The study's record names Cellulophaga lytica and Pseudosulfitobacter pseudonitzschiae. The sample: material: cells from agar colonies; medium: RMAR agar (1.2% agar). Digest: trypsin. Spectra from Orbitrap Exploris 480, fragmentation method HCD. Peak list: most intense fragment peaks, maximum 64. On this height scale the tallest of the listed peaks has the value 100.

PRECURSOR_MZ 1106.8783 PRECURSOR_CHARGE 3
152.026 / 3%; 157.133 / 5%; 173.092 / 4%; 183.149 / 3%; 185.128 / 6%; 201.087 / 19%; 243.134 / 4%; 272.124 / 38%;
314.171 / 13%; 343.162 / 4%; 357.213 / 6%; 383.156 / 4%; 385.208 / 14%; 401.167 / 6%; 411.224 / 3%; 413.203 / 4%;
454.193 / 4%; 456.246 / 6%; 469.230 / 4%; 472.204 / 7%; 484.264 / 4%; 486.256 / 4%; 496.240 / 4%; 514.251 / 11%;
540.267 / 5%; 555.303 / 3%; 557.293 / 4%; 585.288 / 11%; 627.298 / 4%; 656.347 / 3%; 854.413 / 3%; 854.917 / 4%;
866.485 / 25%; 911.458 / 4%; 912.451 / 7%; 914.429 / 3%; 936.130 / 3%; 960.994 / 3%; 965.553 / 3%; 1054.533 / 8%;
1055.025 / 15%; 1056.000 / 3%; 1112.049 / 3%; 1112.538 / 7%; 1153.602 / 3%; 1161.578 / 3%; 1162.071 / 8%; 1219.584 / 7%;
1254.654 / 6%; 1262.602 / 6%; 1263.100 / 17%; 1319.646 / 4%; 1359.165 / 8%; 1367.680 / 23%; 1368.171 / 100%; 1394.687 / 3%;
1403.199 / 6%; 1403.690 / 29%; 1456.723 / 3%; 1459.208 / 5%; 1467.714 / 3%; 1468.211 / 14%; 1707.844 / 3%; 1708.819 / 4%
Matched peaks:
484.264	y4
555.303	y5 +A
656.347	y6 +T
866.485	y8 +PL
965.553	y9 +V
1153.602	y11 +GM
1254.654	y12 +T
1456.723	y14 +SD
1707.844	y17 +GGH
854.413	y17(2+)
1054.533	y21(2+)
1112.049	y22(2+) +D
1161.578	y23(2+) +V
1262.602	y25(2+) +SD
1367.680	y27(2+) +PI
1403.199	y28(2+) +A
1467.714	y29(2+) +E
201.087	b2 +AE
272.124	b3 +A
385.208	b4 +L
514.251	b5 +E
585.288	b6 +A
1359.165	y27-NH3(2+)
1394.687	y28-NH3(2+)
1459.208	y29-NH3(2+)
496.240	b5-H2O
173.092	a2
357.213	a4
486.256	a5
557.293	a6
157.133	internal AL-CO
185.128	internal AL
243.134	internal LE
314.171	internal EAL
411.224	internal LEAP
413.203	internal PISD
627.298	internal PISDVD
854.917	y17(2+) isotope
1162.071	y23(2+) isotope
1263.100	y25(2+) isotope
Candidate: AEALEAPISDVDGMVIGGHSDTGMVPLTAHATR
Match confidence: 99%
PTMs: none
Elemental formula: C140H228N40O49S2
Theoretical neutral mass: 3317.6020 Da
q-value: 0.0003
Source protein: Malate dehydrogenase (mdh, F0RGC3)
Order not fixed by the main ion series: A1-E2, P7-I8, S9-D10, G13-I16, G17-H19, S20-D21, G23-M24, P26-L27, H30-R33